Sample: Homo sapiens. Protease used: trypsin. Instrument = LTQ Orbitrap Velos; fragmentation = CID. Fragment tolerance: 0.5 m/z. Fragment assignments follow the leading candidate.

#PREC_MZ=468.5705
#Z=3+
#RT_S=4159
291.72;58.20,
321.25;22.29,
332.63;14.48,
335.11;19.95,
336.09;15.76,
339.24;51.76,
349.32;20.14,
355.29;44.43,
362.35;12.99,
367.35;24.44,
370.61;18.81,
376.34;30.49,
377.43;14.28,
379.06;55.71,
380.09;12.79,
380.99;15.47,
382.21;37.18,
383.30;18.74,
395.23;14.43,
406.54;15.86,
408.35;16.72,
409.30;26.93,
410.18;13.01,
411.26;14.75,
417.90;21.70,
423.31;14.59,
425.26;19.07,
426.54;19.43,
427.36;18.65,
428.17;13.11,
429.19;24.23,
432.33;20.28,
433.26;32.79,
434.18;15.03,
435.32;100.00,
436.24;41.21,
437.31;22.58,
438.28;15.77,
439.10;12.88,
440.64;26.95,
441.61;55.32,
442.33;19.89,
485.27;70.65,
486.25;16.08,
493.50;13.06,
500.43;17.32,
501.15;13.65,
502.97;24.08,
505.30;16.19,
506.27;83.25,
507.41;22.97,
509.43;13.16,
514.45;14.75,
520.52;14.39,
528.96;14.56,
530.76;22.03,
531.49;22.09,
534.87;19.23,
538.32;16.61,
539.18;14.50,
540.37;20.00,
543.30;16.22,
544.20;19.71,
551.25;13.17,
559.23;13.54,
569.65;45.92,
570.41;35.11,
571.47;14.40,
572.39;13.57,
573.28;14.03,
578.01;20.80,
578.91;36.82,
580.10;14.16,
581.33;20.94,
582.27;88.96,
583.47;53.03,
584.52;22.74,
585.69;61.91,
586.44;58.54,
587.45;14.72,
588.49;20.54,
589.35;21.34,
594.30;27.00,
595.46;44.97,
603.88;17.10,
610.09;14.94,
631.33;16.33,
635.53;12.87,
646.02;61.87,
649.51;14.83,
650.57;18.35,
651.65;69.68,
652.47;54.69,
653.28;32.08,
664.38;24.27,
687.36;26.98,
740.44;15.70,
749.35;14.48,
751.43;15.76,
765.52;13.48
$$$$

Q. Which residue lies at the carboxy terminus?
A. Arginine (R)

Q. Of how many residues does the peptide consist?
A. It contains 13 residues.

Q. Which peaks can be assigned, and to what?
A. 435.32 y3; 506.27 y4; 740.44 y6; 551.25 b6; 664.38 b7; 751.43 b8; 376.34 b8^2; 485.27 b10^2; 528.96 b11^2; 507.41 y4 isotope

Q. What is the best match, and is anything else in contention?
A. AHSPASLSFASYR[+10.0083]
Estimated probability: 98%

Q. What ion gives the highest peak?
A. m/z 435.32: y3, the last 3 residues (SYR), charge 1+.

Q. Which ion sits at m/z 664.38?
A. Ion b7 is the peak at m/z 664.38: the first 7 residues (AHSPASL), charge 1+.